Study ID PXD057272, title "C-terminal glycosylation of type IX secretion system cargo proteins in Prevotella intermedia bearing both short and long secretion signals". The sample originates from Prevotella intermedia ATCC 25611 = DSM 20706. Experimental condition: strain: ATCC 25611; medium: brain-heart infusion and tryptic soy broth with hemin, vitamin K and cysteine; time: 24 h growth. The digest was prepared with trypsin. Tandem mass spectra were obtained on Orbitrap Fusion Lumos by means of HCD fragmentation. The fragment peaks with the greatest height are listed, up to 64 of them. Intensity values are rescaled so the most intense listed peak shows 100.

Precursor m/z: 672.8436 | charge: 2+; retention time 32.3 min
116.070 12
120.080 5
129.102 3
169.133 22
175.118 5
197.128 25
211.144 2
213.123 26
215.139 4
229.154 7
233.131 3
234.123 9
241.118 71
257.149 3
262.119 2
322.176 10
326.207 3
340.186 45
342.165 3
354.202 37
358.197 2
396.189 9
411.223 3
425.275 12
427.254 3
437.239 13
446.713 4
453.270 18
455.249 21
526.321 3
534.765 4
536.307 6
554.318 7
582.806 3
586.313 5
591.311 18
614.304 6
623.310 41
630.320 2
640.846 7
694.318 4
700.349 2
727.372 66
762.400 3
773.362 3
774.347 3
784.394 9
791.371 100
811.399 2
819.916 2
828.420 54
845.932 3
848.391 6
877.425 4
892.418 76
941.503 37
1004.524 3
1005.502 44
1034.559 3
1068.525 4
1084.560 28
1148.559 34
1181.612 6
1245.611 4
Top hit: VPE(+14.02)ITPTQE(+14.02)M(+15.99)R
ID confidence: highly likely
Modifications: methylation on E3, methylation on E9 and oxidation on M10 | Molecular formula: C57H97N15O20S | Monoisotopic mass: 1343.6755 Da | Intensity explained: 88% | Order taken from the database: T7-M10
Identified fragments: 175.12 y1 | 694.32 y5 | 791.37 y6 | 396.19 y6++ | 892.42 y7 | 446.71 y7++ | 1005.50 y8 | 1148.56 y9 | 1245.61 y10 | 623.31 y10++ | 197.13 b2 | 340.19 b3 | 453.27 b4 | 554.32 b5 | 630.32 y5-CH4SO | 727.37 y6-CH4SO | 773.36 y6-H2O | 774.35 y6-NH3 | 828.42 y7-CH4SO | 941.50 y8-CH4SO | 1084.56 y9-CH4SO | 1181.61 y10-CH4SO | 591.31 y10-CH4SO++ | 614.30 y10-H2O++ | 322.18 b3-H2O | 536.31 b5-H2O | 169.13 a2 | 425.28 a4 | 526.32 a5 | 640.85 precursor-CH4SO++ | 213.12 internal PE(+14.02)-CO | 215.14 internal IT | 229.15 internal E(+14.02)I-CO | 241.12 internal PE(+14.02) | 257.15 internal E(+14.02)I | 354.20 internal PE(+14.02)I | 358.20 internal E(+14.02)IT | 455.25 internal PE(+14.02)IT